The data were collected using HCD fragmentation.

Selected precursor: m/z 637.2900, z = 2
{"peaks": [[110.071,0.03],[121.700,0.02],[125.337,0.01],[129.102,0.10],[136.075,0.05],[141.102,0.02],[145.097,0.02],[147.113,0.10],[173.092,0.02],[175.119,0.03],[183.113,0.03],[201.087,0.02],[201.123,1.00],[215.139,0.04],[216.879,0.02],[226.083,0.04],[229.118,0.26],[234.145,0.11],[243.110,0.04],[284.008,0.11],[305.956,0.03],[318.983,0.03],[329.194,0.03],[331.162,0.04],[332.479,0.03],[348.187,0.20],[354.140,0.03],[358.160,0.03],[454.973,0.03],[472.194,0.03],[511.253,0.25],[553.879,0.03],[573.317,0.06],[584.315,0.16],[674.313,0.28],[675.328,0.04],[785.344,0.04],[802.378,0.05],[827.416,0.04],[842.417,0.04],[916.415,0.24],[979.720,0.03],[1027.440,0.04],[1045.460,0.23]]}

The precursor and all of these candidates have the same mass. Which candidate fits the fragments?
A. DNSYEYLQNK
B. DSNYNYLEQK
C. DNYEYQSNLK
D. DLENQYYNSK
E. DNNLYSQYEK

Answer: D

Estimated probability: 0.99
Labelled peaks: 129.102: y1-H2O; 136.075: imm. Y; 147.113: y1; 201.123: a2; 229.118: b2; 234.145: y2; 243.110: internal NQ; 331.162: y3-NH3; 348.187: y3; 358.160: b3; 511.253: y4; 674.313: y5; 785.344: y6-NH3; 802.378: y6; 916.415: y7; 1027.440: y8-H2O; 1045.460: y8